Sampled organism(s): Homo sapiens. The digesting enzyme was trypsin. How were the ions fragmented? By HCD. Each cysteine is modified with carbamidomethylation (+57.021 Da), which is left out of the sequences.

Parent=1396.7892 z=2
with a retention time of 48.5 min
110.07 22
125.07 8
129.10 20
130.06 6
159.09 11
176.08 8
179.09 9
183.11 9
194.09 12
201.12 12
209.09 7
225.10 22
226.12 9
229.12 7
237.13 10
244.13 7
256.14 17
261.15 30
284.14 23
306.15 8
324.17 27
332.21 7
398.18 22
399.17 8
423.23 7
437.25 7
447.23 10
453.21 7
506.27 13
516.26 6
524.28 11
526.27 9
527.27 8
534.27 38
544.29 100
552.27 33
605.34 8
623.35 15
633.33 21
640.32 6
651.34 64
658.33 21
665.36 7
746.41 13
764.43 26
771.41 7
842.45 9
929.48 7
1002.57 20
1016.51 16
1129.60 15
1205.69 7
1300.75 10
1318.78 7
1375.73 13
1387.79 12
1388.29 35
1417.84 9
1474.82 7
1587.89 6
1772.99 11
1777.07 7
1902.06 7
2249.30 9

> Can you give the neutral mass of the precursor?
With 1.00728 as the proton mass, (m/z − 1.00728) × 2 = 2791.564 Da.

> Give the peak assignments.
110.07 imm. H, 129.10 y1-H2O, 159.09 imm. W, 201.12 a2, 225.10 int(SH), 229.12 b2, 237.13 int(HV), 244.13 y2-NH3, 256.14 int(PW-CO), 261.15 y2, 284.14 int(PW), 306.15 int(VSH-H2O), 324.17 int(VSH), 398.18 int(NPW), 423.23 int(VVSH), 437.25 int(SHVI), 447.23 y3, 524.28 a5, 526.27 y4-H2O, 534.27 b5-H2O, 544.29 y4, 552.27 b5, 623.35 a6, 633.33 b6-H2O, 651.34 b6, 658.33 y5, 746.41 b7-H2O, 764.43 b7, 771.41 y6, 842.45 y7, 929.48 y8, 1002.57 b9-H2O, 1016.51 y9, 1129.60 y10, 1205.69 b11, 1318.78 b12, 1375.73 y12, 1387.79 p-H2O²⁺, 1388.29 p-NH3²⁺, 1417.84 b13, 1587.89 y14, 1772.99 y16, 1777.07 b16, 2249.30 b21

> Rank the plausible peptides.
EVVSHVIKQGKIVFVLSSALNPWNK (confidence 99%)

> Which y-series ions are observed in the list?
y2, y3, y4, y5, y6, y7, y8, y9, y10, y12, y14 and y16.